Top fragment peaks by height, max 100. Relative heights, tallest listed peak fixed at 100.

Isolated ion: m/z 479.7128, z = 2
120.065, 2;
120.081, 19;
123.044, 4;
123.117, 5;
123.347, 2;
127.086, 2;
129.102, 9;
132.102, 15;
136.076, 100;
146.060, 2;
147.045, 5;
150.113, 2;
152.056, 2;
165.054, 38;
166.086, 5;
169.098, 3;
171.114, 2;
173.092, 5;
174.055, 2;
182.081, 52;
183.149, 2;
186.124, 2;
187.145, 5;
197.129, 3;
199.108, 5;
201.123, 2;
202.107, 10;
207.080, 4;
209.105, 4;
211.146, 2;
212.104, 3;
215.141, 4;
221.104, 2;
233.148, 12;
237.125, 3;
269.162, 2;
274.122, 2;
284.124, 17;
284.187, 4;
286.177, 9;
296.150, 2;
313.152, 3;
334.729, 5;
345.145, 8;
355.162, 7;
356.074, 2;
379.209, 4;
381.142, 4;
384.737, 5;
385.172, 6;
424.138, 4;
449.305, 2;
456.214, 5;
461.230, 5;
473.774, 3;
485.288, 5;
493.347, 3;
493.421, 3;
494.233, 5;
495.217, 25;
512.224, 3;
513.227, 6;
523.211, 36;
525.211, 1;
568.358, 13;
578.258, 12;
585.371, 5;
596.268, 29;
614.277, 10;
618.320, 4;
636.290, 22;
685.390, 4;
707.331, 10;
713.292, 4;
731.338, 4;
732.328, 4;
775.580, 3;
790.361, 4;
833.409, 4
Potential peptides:
#1 TPADAGTYY | 0.99
Modifications: none; Molecular formula: C43H59N9O16; Calculated monoisotopic mass: 957.4080 Da; Bond coverage: 6 of 8; Residues whose order the peaks leave open: T1-P2, A3-D4
Peak labels: 182.081 (y1+ +Y), 345.145 (y2+ +Y), 199.108 (b2+ +TP), 385.172 (b4+ +AD), 456.214 (b5+ +A), 513.227 (b6+ +G), 614.277 (b7+ +T), 495.217 (b6-H2O+), 596.268 (b7-H2O+), 171.114 (a2+), 284.124 (PAD internal), 355.162 (PADA internal), 136.076 (imm Y)

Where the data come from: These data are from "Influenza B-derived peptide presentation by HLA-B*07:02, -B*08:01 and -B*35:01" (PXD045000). Sample source (organism): Homo sapiens. The sample: strain: C1R.B*35:01; material: B-lymphoblastoid cells; genotype: transfected with HLA-B*35:01; treatment: uninfected; extract: HLA class I peptides immunopurified with W6/32 antibody; fraction: pool 9. The peptides were measured without protease digestion. These spectra were measured on Q Exactive.